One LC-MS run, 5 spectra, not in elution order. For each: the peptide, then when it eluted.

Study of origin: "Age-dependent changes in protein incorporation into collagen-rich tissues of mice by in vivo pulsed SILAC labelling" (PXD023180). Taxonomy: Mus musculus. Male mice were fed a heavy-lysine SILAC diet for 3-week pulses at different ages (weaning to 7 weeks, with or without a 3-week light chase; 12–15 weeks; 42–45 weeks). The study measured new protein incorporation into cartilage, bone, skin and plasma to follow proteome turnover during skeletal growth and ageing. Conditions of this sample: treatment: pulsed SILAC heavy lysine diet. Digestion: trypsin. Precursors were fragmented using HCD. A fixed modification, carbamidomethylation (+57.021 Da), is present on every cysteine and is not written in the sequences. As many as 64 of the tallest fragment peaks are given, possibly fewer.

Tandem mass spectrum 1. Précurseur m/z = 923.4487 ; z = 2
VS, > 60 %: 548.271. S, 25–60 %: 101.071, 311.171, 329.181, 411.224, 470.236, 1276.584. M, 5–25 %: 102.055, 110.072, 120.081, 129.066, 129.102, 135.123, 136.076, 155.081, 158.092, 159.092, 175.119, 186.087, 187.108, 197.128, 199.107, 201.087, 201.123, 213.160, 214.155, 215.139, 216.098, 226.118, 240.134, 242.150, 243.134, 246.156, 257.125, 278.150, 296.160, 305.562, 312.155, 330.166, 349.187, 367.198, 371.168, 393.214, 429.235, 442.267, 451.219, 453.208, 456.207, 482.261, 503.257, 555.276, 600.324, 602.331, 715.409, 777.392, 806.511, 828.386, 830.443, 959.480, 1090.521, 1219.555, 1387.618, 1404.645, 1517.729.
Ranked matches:
1) ISQIQGEMEDIVQEAR, 90%
Identified fragments: imm(Q) 101.071, imm(E) 102.055, y1-NH3 158.092, y1 175.119, b2 201.123, y2 246.156, b3-H2O 311.171, b3-NH3 312.155, b3 329.181, b4 442.267, y4 503.257, y5 602.331, y6 715.409, y7 830.443, y8 959.480, y9 1090.521, y10 1219.555, y11 1276.584, y12-NH3 1387.618, y12 1404.645, y13 1517.729
Retention time: 54.4 min

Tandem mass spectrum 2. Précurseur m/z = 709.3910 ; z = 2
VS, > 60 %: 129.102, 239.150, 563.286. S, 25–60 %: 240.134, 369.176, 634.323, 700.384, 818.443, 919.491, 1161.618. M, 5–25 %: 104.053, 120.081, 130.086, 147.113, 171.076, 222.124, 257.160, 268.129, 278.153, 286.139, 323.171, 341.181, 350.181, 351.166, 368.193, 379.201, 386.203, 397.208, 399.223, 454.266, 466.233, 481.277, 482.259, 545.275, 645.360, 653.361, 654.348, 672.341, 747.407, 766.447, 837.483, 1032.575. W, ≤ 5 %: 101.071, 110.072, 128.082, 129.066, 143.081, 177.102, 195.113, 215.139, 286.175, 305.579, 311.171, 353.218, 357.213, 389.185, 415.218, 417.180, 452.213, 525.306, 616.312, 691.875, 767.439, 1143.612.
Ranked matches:
1) QKEITALAPSTMK, 99%
Identified fragments: a1 101.071, imm(M) 104.053, y1-H2O 129.102, y1-NH3 130.086, y1 147.113, int IT 215.139, b2-H2O 239.150, b2-NH3 240.134, b2 257.160, int PST-H2O 268.129, y2 278.153, int PST 286.139, int ITA 286.175, int ALAP 353.218, int TALA 357.213, b3-H2O 368.193, b3-NH3 369.176, y3 379.201, b3 386.203, int EITA 415.218, int PSTM 417.180, y4 466.233, b4-H2O 481.277, b4-NH3 482.259, y5-H2O 545.275, y5 563.286, y6-H2O 616.312, y6 634.323, y12++ 645.360, b6-H2O 653.361, b6-NH3 654.348, precursor-H2O++ 700.384, y7 747.407, b7-H2O 766.447, y8 818.443, b8-H2O 837.483, y9 919.491, y10 1032.575, y11-H2O 1143.612, y11 1161.618
Retention time: 33.1 min

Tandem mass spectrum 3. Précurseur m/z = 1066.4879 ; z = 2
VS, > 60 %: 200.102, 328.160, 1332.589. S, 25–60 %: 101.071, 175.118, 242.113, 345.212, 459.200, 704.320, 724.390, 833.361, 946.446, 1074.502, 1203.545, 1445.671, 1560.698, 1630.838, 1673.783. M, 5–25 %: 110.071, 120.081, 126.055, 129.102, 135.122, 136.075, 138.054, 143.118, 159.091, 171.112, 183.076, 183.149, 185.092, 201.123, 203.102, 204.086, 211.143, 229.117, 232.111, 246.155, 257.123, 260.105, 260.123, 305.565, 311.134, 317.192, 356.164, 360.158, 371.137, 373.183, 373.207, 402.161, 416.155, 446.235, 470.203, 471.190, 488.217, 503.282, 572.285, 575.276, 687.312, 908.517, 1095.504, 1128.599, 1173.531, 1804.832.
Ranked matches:
1) AQQMLDLEEQLEEEEAAR, 90%
Identified fragments: imm(Q) 101.071, y1 175.118, b2-NH3 183.076, b2 200.102, int LD-CO 201.123, int LD 229.117, int QM-CO 232.111, y2 246.155, int QQ 257.123, int QM 260.105, b3-NH3 311.134, y3 317.192, b3 328.160, int MLD 360.158, y4 446.235, b4 459.200, int QMLD 488.217, b5 572.285, y5 575.276, b6 687.312, y6 704.320, y7 833.361, y8 946.446, y9 1074.502, y10 1203.545, y11 1332.589, y12 1445.671, y13 1560.698, y14 1673.783, y15 1804.832
Retention time: 55.8 min

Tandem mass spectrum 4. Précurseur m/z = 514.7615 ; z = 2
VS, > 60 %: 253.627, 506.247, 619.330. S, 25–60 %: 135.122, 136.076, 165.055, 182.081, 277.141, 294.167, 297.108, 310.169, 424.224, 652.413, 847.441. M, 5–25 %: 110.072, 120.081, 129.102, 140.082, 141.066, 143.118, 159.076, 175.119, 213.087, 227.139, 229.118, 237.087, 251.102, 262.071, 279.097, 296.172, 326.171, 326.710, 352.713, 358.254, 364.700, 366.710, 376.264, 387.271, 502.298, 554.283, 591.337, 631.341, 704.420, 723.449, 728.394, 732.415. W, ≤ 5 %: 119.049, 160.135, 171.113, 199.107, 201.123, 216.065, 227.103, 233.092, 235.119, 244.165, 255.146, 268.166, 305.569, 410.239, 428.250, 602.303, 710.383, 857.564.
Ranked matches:
1) HRPDLIDY, 95%
Identified fragments: imm(H) 110.072, imm(Y) 136.076, y1 182.081, int DL-CO 201.123, int PD 213.087, int DL 229.118, b4++ 253.627, b2-NH3 277.141, y2-H2O 279.097, b2 294.167, y2 297.108, b5++ 310.169, int PDL 326.171, b6++ 366.710, b7++ 424.224, b4 506.247, int PDLID 554.283, a5 591.337, b5-NH3 602.303, b5 619.330, a6 704.420, b6 732.415, b7 847.441
Retention time: 34.6 min

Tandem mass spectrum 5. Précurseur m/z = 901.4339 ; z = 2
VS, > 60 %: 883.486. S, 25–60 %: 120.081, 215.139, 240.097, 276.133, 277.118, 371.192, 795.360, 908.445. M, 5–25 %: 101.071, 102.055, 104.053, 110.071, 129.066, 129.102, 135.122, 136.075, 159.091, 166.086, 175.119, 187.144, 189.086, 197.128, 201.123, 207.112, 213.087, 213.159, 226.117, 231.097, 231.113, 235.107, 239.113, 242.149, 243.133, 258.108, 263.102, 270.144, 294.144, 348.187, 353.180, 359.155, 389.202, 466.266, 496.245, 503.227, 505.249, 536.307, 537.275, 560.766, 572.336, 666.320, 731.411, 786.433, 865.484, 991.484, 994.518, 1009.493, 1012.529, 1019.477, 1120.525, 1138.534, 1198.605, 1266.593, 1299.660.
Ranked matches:
1) HTQAVEELTEQLEQF, 99%
Identified fragments: imm(Q) 101.071, imm(E) 102.055, imm(H) 110.071, imm(F) 120.081, y1 166.086, b2 239.113, y2-H2O 276.133, y2-NH3 277.118, y2 294.144, int EQL-H2O 353.180, int TEQ 359.155, int EQL 371.192, b9-H2O++ 496.245, b9++ 505.249, b5 537.275, b10-H2O++ 560.766, b6 666.320, b7 795.360, b8 908.445, b9-H2O 991.484, b9 1009.493, b10-H2O 1120.525, b10 1138.534, b11 1266.593
Retention time: 60.3 min